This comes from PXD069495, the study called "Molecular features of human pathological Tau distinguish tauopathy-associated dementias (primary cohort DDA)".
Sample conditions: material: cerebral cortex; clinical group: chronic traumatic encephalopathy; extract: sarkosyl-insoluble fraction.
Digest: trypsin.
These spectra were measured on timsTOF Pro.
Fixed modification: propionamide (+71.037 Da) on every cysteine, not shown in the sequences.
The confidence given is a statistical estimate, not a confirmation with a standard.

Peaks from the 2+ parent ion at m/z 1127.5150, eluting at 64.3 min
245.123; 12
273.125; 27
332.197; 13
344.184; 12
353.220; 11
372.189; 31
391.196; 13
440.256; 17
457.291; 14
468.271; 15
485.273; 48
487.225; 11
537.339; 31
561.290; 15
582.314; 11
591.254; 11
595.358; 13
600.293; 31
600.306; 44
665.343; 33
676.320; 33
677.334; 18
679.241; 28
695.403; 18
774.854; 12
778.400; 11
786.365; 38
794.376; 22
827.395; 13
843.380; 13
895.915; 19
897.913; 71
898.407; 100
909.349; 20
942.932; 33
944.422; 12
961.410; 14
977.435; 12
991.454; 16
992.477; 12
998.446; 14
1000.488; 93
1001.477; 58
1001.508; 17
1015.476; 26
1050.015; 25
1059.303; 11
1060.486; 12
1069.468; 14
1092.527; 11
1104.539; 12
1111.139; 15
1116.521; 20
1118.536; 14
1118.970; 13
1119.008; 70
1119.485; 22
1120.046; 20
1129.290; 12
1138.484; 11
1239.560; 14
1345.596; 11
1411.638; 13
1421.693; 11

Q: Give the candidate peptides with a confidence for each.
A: {"SGGAVLN(deam)GEGTATNTEEFWANK": "98%"}

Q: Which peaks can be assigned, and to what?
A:
332.197  y3
665.343  y5
794.376  y6
1239.560  y10
1411.638  y12
991.454  y18++
372.189  b5
485.273  b6
600.293  b7
786.365  b9
843.380  b10
944.422  b11
1015.476  b12
1116.521  b13
998.446  b12-NH3
1119.008  precursor-NH3++

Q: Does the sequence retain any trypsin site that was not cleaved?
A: Missed sites: 0.

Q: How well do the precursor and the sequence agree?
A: Against the calculated m/z of 1127.5166, the error is -1.4 ppm.

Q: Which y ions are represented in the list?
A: y3, y5, y6, y10, y12 and y18.

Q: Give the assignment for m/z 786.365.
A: m/z 786.365 is identified as b9, representing the first 9 residues (SGGAVLNGE), charge 1+.